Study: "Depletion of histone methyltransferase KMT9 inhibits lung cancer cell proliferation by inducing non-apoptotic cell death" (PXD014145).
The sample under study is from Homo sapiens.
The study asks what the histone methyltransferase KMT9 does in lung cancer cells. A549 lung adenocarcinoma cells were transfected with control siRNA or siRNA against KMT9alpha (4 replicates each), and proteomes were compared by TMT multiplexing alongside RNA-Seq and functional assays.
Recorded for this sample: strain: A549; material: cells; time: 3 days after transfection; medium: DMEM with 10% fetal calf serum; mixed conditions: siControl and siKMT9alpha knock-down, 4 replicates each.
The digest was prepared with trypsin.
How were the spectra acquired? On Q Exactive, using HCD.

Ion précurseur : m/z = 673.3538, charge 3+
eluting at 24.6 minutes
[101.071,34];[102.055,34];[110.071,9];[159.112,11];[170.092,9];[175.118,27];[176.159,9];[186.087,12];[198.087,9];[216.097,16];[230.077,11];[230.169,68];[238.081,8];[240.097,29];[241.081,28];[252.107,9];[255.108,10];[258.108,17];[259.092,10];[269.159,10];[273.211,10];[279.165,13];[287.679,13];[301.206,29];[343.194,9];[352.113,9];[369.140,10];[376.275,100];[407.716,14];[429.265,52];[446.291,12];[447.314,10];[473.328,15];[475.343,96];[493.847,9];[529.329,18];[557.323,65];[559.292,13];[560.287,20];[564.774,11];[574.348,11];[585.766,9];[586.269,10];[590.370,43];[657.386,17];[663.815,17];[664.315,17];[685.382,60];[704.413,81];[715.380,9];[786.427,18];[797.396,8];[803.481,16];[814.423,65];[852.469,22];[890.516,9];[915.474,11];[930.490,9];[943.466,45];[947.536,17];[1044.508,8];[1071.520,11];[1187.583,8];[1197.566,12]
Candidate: [TMT6plex]-AQQQEEQGSVNDVK[TMT6plex]
Est. probability: 0.99
Formula: C78[13C]8H142N22[15N]2O31
Calculated monoisotopic mass: 2017.0482 Da
Precursor mass error: -4.3 ppm
Share of listed intensity explained: 72%
Bonds covered: 13 of 13
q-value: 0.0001
Species: Homo sapiens
Precursor neutral mass: 2017.040 Da
Explained peaks: y1 (376.275) | y2 (475.343) | y3 (590.370) | y4 (704.413) | y5 (803.481) | y6 (890.516) | y7 (947.536) | b1 (301.206) | b2 (429.265) | b3 (557.323) | b4 (685.382) | b5 (814.423) | b6 (943.466) | b7 (1071.520) | b5-NH3 (797.396) | b9-H2O (1197.566) | a1 (273.211) | a3 (529.329) | a4 (657.386) | a5 (786.427) | a6 (915.474) | int. QG (186.087) | int. ND (230.077) | int. QE-H2O (240.097) | int. EE-H2O (241.081) | int. QE (258.108) | int. EE (259.092) | Q immonium (101.071) | E immonium (102.055) | cleaved tag (230.169)